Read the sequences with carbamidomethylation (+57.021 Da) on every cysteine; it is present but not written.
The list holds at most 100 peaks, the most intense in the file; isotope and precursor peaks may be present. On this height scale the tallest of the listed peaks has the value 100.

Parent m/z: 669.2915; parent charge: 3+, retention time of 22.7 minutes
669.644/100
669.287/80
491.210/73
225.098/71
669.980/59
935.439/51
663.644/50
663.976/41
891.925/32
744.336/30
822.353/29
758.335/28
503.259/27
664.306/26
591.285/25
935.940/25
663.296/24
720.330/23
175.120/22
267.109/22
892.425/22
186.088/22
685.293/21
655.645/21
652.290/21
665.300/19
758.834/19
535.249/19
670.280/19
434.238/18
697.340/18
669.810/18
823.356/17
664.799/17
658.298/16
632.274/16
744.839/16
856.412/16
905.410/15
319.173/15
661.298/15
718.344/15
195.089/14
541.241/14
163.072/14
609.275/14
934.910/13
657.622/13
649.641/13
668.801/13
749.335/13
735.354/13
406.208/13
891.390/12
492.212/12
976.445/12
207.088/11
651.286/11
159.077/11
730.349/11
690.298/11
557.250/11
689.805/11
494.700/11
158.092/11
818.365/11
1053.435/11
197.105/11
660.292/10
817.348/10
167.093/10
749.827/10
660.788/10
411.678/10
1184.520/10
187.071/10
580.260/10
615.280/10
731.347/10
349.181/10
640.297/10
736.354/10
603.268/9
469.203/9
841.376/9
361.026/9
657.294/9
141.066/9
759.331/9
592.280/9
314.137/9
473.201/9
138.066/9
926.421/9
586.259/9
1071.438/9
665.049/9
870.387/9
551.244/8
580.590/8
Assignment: HSTSQEGQDTIHGHPGSSSG
Posterior probability: 99%
PTMs: none | Molecular formula: C79H120N28O34 | Mass error: +0.2 ppm | Share of listed intensity explained: 32% | Protein: Filaggrin (FLG, P20930) | Protein positions: 2452-2471 | Protein's organism: Homo sapiens | Neutral mass: 2004.853 Da | Order not fixed by the main ion series: T3-Q5, E6-G7, Q8-T10, P15-S18, S19-G20
Annotated peaks: 163.072 -> y2; 197.105 -> a2; 207.088 -> b2-H2O; 225.098 -> b2; 411.678 -> y9^2; 473.201 -> y6-H2O; 491.210 -> y6; 492.212 -> y6+i; 541.241 -> b5; 640.297 -> y13^2; 652.290 -> b12-H2O^2; 660.292 -> y14-NH3^2; 660.788 -> y14-NH3^2+i; 661.298 -> b12^2; 663.296 -> precursor-H2O^3; 685.293 -> y8; 689.805 -> b13^2; 749.335 -> b14-H2O^2; 749.827 -> b14-NH3^2; 758.335 -> b14^2; 758.834 -> b14^2+i; 759.331 -> b14^2+2i; 822.353 -> y9; 823.356 -> y9+i; 870.387 -> b17-NH3^2; 891.390 -> y18^2; 934.910 -> y19^2; 935.439 -> y10; 1053.435 -> b10-H2O; 1071.438 -> b10; 1184.520 -> b11

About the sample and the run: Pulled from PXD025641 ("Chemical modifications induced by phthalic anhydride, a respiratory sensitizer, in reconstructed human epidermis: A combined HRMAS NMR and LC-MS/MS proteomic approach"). organism=Homo sapiens. The sample: material: reconstructed human epidermis. Digestion of the proteins employed trypsin. What were the spectra measured on? Q Exactive HF.